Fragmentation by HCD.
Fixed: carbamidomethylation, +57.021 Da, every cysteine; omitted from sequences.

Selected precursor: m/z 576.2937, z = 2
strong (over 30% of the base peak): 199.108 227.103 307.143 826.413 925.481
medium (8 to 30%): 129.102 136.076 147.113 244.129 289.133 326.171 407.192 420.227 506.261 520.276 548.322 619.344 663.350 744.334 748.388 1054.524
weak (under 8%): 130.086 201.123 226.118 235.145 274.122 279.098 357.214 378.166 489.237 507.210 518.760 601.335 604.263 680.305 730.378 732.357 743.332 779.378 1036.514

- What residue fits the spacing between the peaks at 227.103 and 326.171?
  The distance between the peaks is 99.068, which fits the residue mass of valine (V), 99.068.

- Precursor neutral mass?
  1150.573 Da; that is (m/z − 1.00728) times 2.

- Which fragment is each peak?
  147.113 y1
307.143 y2
420.227 y3
548.322 y4
663.350 y5
826.413 y6
925.481 y7
1054.524 y8
227.103 b2
326.171 b3
489.237 b4
604.263 b5
732.357 b6
129.102 y1-H2O
130.086 y1-NH3
289.133 y2-H2O
1036.514 y8-H2O
518.760 y8-H2O++
199.108 a2
244.129 internal DK
274.122 internal IC
279.098 internal YD
357.214 internal DKI
378.166 internal VYD
407.192 internal YDK
506.261 internal VYDK
507.210 internal EVYD
520.276 internal YDKI
136.076 imm(Y)

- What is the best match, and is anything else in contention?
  {"PEVYDKICK": 0.99}